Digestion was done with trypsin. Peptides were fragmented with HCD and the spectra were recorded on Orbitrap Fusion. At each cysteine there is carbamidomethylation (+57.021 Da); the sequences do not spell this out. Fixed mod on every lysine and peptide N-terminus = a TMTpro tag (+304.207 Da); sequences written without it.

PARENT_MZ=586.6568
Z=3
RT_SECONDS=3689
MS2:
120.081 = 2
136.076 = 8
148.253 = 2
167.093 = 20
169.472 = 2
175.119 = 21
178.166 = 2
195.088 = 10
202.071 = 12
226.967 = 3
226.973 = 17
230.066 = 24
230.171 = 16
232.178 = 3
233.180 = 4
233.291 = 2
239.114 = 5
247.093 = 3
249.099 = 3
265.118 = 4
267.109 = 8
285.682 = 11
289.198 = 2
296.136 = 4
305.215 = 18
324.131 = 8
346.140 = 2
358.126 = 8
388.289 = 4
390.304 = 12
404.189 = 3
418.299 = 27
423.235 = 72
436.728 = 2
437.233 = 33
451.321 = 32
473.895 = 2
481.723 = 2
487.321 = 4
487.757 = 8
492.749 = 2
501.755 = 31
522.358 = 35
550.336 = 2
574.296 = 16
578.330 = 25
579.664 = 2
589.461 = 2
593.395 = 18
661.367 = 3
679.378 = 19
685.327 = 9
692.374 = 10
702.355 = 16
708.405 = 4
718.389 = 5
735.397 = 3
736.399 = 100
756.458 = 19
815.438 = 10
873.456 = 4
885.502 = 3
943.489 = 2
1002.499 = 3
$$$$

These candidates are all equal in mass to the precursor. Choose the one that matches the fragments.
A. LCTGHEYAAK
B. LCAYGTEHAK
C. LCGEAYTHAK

A - LCTGHEYAAK. Count of matched b and y ions: 13 for A, 4 for B and 4 for C.

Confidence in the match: 0.99
Explained peaks: Y immonium 136.076 | int. GH-CO 167.093 | int. GH 195.088 | int. HE-CO 239.114 | int. HE-H2O 249.099 | int. HE 267.109 | int. TGH 296.136 | tag ion 305.215 | int. GHE 324.131 | a1 390.304 | b1 418.299 | b5²⁺ 437.233 | y1 451.321 | b6-H2O²⁺ 492.749 | b6²⁺ 501.755 | y2 522.358 | a2 550.336 | b2 578.330 | y3 593.395 | b3-H2O 661.367 | b3 679.378 | a4 708.405 | b4-H2O 718.389 | b4 736.399 | y4 756.458 | b5 873.456 | y5 885.502 | b6 1002.499